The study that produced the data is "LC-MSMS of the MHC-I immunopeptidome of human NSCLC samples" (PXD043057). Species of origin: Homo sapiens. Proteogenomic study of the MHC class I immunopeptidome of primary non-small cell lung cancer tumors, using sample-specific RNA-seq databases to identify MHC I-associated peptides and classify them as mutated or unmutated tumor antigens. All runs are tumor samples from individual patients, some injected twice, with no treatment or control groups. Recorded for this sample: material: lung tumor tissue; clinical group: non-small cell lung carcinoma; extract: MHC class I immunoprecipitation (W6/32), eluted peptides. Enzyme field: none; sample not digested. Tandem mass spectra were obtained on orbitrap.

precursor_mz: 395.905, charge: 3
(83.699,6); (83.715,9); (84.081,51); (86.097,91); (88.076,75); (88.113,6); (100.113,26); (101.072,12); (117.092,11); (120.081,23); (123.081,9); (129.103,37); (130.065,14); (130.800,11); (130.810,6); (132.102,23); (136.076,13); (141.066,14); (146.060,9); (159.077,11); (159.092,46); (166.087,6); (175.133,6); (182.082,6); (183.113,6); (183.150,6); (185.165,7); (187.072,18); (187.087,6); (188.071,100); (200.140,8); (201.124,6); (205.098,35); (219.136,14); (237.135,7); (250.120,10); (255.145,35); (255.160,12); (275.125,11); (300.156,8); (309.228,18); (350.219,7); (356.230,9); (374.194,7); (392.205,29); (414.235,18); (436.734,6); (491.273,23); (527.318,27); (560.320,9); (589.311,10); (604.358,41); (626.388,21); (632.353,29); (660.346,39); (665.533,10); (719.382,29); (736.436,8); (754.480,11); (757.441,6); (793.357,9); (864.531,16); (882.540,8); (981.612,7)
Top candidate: KAVDIVKQVW (firm, 99%)
Elemental formula: C56H92N14O14 | Matched intensity: 33% | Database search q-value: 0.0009 | Source protein: Protein mono-ADP-ribosyltransferase PARP14 (PARP14, Q460N5) | Species: Homo sapiens | Measured neutral mass: 1184.693 Da | Residues the ladder does not order: K1-A2, V3-D4
Annotated peaks: y(1)+ at 205.098, y(4)+ at 560.320, b(2)+ at 200.140, b(4)+ at 414.235, b(5)+ at 527.318, b(6)+ at 626.388, b(7)+ at 754.480, b(8)+ at 882.540, b(9)+ at 981.612, y(1)-H2O+ at 187.087, b(2)-NH3+ at 183.113, b(5)-H2O++ at 255.160, b(8)-H2O+ at 864.531, internal VKQ at 356.230, immonium K-NH3 at 84.081, immonium L/I at 86.097, immonium Q at 101.072, immonium W at 159.092